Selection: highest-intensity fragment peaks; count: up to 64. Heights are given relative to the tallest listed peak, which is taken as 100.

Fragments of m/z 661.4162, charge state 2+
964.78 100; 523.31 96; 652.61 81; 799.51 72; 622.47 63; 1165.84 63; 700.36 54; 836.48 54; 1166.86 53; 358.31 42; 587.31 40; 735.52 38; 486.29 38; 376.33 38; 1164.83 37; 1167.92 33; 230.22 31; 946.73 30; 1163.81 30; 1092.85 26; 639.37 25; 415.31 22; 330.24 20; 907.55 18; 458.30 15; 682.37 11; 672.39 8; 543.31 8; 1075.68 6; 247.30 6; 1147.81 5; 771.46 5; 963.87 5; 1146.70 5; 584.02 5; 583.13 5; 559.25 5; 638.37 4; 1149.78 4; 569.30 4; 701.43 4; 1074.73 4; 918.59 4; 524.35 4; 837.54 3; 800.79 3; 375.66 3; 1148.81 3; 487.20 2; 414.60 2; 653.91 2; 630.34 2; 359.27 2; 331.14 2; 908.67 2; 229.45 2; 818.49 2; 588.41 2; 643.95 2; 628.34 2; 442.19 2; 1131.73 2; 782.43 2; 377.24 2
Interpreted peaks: y1 +K(tmt) = 376.33, y2 +F = 523.31, y3 +V = 622.47, y4 +L = 735.52, y5 +T = 836.48, y6 +A = 907.55, y7 +G = 964.78, b1 +(tmt)-Q = 358.31, b2 +G = 415.31, b3 +A = 486.29, b4 +T = 587.31, b5 +L = 700.36, b6 +V = 799.51, b7 +F = 946.73, b4-H2O = 569.30, b5-H2O = 682.37, b6-NH3 = 782.43, a1 = 330.24, a3 = 458.30, a5 = 672.39, a6 = 771.46, a7 = 918.59, precursor-H2O++ = 652.61, y1 iso1 = 377.24, b3 iso1 = 487.20, y2 iso1 = 524.35, b4 iso1 = 588.41, b5 iso1 = 701.43, y5 iso1 = 837.54, y6 iso1 = 908.67
Candidate: (tmt)-QGATLVFK(tmt)
Certainty: very strong, 99%
Formula: C56[13C]8H106N12[15N]2O15; Share of listed intensity explained: 69%; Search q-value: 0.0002; Organism: Paratrimastix pyriformis; Observed mass: 1320.818 Da

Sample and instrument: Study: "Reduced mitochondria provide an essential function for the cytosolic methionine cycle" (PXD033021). Biological source: Paratrimastix pyriformis. Sample details: material: cells; tmt channels: differential centrifugation subcellular fractions (LOPIT). For digestion, trypsin was used. Spectra were recorded on Orbitrap Fusion using CID fragmentation. The fragment scans are low resolution (about ±0.5 m/z).